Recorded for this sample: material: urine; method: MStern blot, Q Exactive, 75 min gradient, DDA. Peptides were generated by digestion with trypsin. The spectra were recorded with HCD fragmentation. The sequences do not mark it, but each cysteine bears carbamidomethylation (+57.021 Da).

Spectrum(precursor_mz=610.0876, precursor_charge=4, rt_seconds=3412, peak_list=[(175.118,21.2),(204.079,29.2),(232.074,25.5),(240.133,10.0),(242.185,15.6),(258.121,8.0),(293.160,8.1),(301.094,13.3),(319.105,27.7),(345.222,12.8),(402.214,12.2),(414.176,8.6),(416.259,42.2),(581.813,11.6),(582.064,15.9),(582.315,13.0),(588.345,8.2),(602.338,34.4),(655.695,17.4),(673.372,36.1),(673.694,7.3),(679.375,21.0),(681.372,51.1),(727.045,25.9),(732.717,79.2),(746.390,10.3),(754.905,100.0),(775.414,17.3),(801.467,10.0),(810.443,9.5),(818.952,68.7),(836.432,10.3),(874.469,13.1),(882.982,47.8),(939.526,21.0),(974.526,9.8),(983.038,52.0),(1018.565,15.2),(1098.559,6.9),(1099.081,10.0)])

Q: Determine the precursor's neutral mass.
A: (m/z − 1.00728) × 4 = 2436.321 Da.

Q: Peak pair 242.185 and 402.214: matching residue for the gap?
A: Measured gap 160.029 versus residue mass 160.031: a match to cysteine (C) with carbamidomethylation.

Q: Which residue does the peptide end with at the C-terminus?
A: Arginine, symbol R.

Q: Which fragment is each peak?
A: 175.118: y1, 345.222: y3, 416.259: y4, 602.338: y5, 801.467: y7, 588.345: y10(2+), 681.372: y12(2+), 754.905: y13(2+), 818.952: y14(2+), 939.526: y16(2+), 983.038: y17(2+), 655.695: y17(3+), 1018.565: y18(2+), 679.375: y18(3+), 732.717: y19(3+), 775.414: y20(3+), 581.813: y20(4+), 242.185: b2, 402.214: b3, 673.372: b6, 882.982: b15(2+), 293.160: y5-17(2+), 746.390: y13-17(2+), 810.443: y14-17(2+), 974.526: y17-17(2+), 874.469: b15-17(2+), 204.079: internal-CA-28, 232.074: internal-CA, 258.121: internal-AW, 301.094: internal-CAS-18, 319.105: internal-CAS, 582.064: y20(4+) isotope, 582.315: y20(4+) 2nd isotope

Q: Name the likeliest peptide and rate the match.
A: LKCASLQKFGERAFKAWAVAR, probability 0.99